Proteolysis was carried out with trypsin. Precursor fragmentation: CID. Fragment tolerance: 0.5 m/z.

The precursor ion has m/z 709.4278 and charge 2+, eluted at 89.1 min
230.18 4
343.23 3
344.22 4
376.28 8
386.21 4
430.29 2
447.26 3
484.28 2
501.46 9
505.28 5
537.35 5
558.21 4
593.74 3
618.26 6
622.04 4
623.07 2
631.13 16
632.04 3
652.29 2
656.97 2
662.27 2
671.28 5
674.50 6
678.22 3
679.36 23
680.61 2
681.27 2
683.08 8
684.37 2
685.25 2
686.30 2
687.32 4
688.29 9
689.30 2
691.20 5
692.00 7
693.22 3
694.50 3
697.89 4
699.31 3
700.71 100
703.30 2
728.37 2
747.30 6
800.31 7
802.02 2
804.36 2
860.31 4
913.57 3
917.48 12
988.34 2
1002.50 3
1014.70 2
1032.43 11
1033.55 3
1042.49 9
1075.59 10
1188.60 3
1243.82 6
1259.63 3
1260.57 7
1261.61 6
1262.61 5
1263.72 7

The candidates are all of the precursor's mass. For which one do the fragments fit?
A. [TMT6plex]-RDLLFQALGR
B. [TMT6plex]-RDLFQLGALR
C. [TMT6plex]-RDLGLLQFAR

(A)
Count the b and y ions that match: 11 for A, 9 for B and 9 for C.

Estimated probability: 99%
Explained peaks: {"parent-H2O²⁺": 700.71, "y8": 917.48, "y9": 1032.43, "b2": 501.46, "b9": 1243.82, "y6": 691.20, "b1": 386.21, "a4": 699.31, "b6": 1002.50, "y9 isotope": 1033.55, "b2-NH3": 484.28}